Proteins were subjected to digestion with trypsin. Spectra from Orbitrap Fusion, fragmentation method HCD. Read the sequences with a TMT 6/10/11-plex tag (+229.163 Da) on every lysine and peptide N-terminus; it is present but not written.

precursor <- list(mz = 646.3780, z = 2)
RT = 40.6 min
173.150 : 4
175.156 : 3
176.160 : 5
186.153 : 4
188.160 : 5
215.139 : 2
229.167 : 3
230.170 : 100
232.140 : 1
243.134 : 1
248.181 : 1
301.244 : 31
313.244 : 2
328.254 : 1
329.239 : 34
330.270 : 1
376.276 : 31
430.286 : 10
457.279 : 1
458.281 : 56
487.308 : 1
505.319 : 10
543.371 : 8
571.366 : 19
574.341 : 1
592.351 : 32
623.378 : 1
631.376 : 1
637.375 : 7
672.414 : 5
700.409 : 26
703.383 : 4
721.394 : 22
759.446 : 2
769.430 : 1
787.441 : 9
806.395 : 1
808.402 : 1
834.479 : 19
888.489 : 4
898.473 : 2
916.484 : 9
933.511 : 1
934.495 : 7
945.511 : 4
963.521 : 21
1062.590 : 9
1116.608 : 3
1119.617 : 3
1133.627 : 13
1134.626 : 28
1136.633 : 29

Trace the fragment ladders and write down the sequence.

Precursor neutral mass is 1290.741 Da (m/z 646.3780, charge state 2+).

y series, C-terminal residue first, counted from water plus a proton (19.018):
y1 376.276: +357.258 = K(+229.16)
y2 505.319: +129.043 = E
y3 592.351: +87.032 = S
y4 721.394: +129.043 = E
y5 834.479: +113.085 = L/I
y6 963.521: +129.042 = E
From the last y ion up to MH+: 328.23 = V with the terminal +229.16

b series, read from the N-terminus, beginning at a proton (1.007):
b1 329.239: +328.232 = V with the terminal +229.16
b2 458.281: +129.042 = E
b3 571.366: +113.085 = L/I
b4 700.409: +129.043 = E
b5 787.441: +87.032 = S
b6 916.484: +129.043 = E
How far from the last b ion to MH+ minus water? 357.25 = K(+229.16)

Peptide matched to the spectrum: VEIESEK, computed mass 1290.744 Da. The masses do not tell L from I, so that choice is not read from the ladders.

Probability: 0.99
Annotation: 376.276 is y1, 505.319 is y2, 592.351 is y3, 721.394 is y4, 834.479 is y5, 963.521 is y6, 329.239 is b1, 458.281 is b2, 571.366 is b3, 700.409 is b4, 787.441 is b5, 916.484 is b6, 487.308 is y2-H2O, 574.341 is y3-H2O, 703.383 is y4-H2O, 945.511 is y6-H2O, 769.430 is b5-H2O, 898.473 is b6-H2O, 301.244 is a1, 430.286 is a2, 543.371 is a3, 672.414 is a4, 759.446 is a5, 888.489 is a6, 637.375 is parent-H2O(2+), 215.139 is EI-CO internal, 243.134 is EI internal, 230.170 is whole tag